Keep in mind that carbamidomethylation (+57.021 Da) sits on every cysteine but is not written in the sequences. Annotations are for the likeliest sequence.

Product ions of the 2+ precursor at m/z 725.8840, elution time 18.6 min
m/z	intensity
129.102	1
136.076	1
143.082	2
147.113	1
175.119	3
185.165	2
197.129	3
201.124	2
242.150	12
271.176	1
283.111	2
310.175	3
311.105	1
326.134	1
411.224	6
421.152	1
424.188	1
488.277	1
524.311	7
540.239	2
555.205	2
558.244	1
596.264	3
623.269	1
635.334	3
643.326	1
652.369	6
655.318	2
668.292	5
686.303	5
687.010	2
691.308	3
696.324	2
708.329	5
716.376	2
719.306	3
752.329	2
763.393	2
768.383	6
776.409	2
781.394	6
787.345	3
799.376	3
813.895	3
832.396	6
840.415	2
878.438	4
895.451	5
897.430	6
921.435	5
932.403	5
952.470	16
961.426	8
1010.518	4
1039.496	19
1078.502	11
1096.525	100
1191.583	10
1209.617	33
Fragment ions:
y1: 147.113
y2: 310.175
y3: 411.224
y4: 524.311
y5: 652.369
y7: 895.451
y8: 952.470
y9: 1039.496
y10: 1096.525
y11: 1209.617
b2: 143.082
b3: 242.150
y1-H2O: 129.102
y5-NH3: 635.334
y6-H2O: 763.393
y7-NH3: 878.438
y10-H2O: 1078.502
y11-H2O: 1191.583
immonium Y: 136.076
Assignment: AAVLGSGNEQLTYK
Probability: 99%
Next best: none found
Modified residues: none; Molecular formula: C63H103N17O22; Intensity explained: 67%; Protein: Phosphoribosylformylglycinamidine cyclo-ligase (PPAR00522_LOCUS17058, A0A7S0VJZ2); Location: 31-44

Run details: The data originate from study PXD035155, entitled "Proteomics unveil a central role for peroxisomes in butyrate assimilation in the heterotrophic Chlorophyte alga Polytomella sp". The sample under study is from Polytomella sp. SAG 198.80. Total cell proteins stacked in 12% SDS-PAGE, in-gel trypsin digestion; nanoLC-MS/MS on Ultimate 3000 RSLCnano with C18 column (80 min gradient) and Q Exactive HF; label-free MS1 quantification. Recorded for this sample: strain: SAG 198.80; material: cells; medium: HAP medium with acetate (1 gC/L); time: exponential growth phase. Protein digestion was performed with trypsin. Source instrument: Q Exactive HF.